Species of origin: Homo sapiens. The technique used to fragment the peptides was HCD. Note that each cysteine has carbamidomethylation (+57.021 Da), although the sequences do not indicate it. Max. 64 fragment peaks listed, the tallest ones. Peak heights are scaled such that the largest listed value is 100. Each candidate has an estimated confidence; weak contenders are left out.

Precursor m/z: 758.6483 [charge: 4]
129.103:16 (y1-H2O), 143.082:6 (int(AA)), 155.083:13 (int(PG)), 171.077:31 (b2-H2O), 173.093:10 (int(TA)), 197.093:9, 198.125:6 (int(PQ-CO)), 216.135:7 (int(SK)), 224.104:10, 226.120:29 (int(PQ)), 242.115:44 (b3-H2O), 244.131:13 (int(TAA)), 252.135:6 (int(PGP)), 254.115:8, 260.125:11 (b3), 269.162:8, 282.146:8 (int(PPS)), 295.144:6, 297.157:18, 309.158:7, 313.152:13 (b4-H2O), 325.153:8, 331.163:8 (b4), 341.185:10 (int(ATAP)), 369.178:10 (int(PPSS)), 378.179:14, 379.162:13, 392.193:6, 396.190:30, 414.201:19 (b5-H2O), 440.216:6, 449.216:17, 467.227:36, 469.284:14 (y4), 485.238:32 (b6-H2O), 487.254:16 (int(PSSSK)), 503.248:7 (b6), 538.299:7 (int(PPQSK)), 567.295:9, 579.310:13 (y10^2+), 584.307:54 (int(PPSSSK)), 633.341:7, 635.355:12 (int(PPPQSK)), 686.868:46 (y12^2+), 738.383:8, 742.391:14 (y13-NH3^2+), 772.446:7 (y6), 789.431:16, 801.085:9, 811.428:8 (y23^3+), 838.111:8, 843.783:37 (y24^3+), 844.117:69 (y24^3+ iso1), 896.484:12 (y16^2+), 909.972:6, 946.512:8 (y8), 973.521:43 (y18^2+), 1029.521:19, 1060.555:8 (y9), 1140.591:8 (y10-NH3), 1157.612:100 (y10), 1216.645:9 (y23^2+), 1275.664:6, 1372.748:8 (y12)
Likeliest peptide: STAATAPPSSSKPGPPPQSKPNSSFRPPQK
ID confidence: 0.90
Modified residues: none
Chemical formula: C132H211N39O43
Calculated mass: 3030.5523 Da
Mass error: +3.9 ppm
Explained intensity: 73%
Source protein: Serine/threonine-protein kinase PAK 6 (PAK6, Q9NQU5)
Position in protein: 267-296
Species: Homo sapiens
Order not fixed by the main ion series: S1-A3, T5-A6, P8-K12, P13-G14, P15-Q18, S19-K20, F25-R26, P27-K30